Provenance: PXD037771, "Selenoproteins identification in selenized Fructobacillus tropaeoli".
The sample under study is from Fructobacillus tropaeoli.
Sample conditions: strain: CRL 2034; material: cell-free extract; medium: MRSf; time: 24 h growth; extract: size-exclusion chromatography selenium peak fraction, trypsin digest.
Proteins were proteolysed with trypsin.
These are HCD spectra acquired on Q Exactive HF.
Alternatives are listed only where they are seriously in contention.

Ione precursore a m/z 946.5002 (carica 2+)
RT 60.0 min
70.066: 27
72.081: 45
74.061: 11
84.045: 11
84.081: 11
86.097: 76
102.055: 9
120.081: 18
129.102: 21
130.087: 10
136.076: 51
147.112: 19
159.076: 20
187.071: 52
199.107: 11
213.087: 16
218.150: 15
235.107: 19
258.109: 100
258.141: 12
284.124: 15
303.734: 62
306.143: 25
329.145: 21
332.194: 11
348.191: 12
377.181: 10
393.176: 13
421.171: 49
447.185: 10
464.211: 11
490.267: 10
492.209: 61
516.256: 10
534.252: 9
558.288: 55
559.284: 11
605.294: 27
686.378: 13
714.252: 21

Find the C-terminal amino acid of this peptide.
Lysine, i.e. K.

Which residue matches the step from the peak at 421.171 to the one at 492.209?
Gap of 71.038 observed, consistent with residue mass 71.037 for alanine (A).

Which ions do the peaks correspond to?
{"147.112": "y1 +K", "218.150": "y2 +A", "332.194": "y3 +N", "558.288": "y5 +PE", "686.378": "y6 +K", "187.071": "b2 +DA", "258.109": "b3 +A", "421.171": "b4 +Y", "492.209": "b5 +A", "605.294": "b6 +L", "129.102": "y1-H2O", "130.087": "y1-NH3", "159.076": "a2", "393.176": "a4", "464.211": "a5", "235.107": "int. AY", "306.143": "int. AAY", "348.191": "int. YAL", "377.181": "int. AAYA", "70.066": "P immonium", "84.045": "E-H2O immonium", "84.081": "K-NH3 immonium", "86.097": "L/I immonium", "102.055": "E immonium", "120.081": "F immonium", "136.076": "Y immonium"}

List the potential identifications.
1) DAAYALINFLNKPENAK, probability 0.99

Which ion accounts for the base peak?
At m/z 258.109: b3, corresponding to the first 3 residues (DAA), charge 1+.

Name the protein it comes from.
Spermidine/putrescine-binding periplasmic protein (PotD) (R53137_KAKDMLNK_01215, A0ABM9MYK9), residues 278 to 294 (shared; other genes: 1).